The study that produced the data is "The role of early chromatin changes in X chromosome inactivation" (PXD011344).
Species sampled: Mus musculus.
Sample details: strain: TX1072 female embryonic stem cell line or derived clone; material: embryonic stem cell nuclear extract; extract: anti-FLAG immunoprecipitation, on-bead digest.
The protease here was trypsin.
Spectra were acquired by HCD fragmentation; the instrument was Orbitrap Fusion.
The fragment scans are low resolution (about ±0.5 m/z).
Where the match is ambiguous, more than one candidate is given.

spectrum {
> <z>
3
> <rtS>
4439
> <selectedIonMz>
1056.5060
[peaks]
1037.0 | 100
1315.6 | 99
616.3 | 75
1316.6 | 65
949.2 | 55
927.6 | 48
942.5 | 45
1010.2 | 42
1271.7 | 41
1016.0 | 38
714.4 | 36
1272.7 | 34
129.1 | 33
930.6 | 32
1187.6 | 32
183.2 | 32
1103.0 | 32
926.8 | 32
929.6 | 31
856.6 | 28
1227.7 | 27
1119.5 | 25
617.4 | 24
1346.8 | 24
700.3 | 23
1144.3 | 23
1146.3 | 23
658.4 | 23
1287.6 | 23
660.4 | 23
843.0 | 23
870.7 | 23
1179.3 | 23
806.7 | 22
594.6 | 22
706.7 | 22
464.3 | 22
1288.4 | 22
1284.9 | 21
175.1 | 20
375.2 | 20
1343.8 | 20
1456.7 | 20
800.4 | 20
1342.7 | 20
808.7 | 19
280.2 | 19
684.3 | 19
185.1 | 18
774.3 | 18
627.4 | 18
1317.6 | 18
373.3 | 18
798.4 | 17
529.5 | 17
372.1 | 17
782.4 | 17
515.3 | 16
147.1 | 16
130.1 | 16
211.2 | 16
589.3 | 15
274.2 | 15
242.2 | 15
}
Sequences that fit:
1. REQTTPSEEEQPISVNACLIDISYSETK [99%]
Molecular formula: C133H215N35O52S
Error: -0.5 ppm
Share of listed intensity explained: 49%
Cleavages seen: 14 of 27
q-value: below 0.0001
Protein match: Rho GTPase-activating protein 21 (Arhgap21, Q6DFV3)
Position in protein: 971-998
Taxon: Mus musculus
Assigned peaks: 147.1 (y1), 464.3 (y4), 627.4 (y5), 714.4 (y6), 942.5 (y8), 1271.7 (y11), 1342.7 (y12), 1456.7 (y13), 926.8 (y17++), 515.3 (b4), 616.3 (b5), 800.4 (b7), 929.6 (b8), 1187.6 (b10), 594.6 (b10++), 1315.6 (b11), 658.4 (b11++), 856.6 (b15++), 949.2 (b17++), 1227.7 (b22++), 782.4 (b7-H2O), 1343.8 (b24-H2O++), 1287.6 (a11), 129.1 (a1 or y1-H2O), 617.4 (b5 isotope), 1272.7 (y11 isotope), 1316.6 (b11 isotope)